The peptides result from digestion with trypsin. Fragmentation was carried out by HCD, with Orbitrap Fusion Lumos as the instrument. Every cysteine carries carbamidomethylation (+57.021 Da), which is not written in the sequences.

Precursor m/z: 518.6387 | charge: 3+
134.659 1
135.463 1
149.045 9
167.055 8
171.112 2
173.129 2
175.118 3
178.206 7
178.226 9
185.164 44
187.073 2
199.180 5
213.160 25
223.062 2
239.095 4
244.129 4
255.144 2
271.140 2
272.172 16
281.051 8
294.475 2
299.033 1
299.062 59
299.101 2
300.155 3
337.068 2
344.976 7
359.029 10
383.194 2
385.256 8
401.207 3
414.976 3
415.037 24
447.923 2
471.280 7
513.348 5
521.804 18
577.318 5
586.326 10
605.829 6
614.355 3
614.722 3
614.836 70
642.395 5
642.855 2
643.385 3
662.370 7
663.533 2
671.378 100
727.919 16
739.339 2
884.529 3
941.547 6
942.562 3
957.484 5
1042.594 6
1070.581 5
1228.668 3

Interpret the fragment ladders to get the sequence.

Converting the precursor at m/z 518.6387 (3+) to neutral mass gives 1552.894 Da.

The y series goes from the C-terminus, and its starting value is water plus a proton (19.018):
y1 175.118: +156.100 = R
y2 272.172: +97.054 = P
y3 385.256: +113.084 = L/I
y4 513.348: +128.092 = K
y5 642.395: +129.047 = E
y 884.529: +242.134 = maybe E + L/I, or K + N; order not shown
y 941.547: +57.018 = G
y 1042.594: +101.047 = T
y 1228.668: +186.074 = maybe W, or A + D, or E + G; order not shown
Gap between the last y ion and the whole peptide (MH+): 325.23 = an unread stretch

So far the sequence reads <gap 325.23><gap 186.074>TG<gap 242.134>EKLPR, with masses in place of the unread parts. L stands for leucine or isoleucine, which have the same mass.

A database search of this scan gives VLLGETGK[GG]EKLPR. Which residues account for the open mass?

325.23: VLL, 325.237 by calculation
186.074: GE, 186.064 by calculation
242.134: K[GG], 242.138 by calculation
Its calculated mass is 1552.894 Da, and the precursor gives 1552.894.

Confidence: high
What each peak is: 171.11 is int(LG) | 175.12 is y1 | 185.16 is a2 | 187.07 is int(GE) | 213.16 is b2 | 255.14 is y2-NH3 | 272.17 is y2 | 300.16 is int(LGE) | 385.26 is y3 | 447.92 is y11+++ | 471.28 is y7++ | 513.35 is y4 | 521.80 is y8++ | 577.32 is y9-H2O++ | 586.33 is y9++ | 605.83 is y10-H2O++ | 614.84 is y10++ | 642.40 is y5 | 662.37 is y11-H2O++ | 671.38 is y11++ | 727.92 is y12++ | 884.53 is y6 | 941.55 is y7 | 1042.59 is y8 | 1228.67 is y10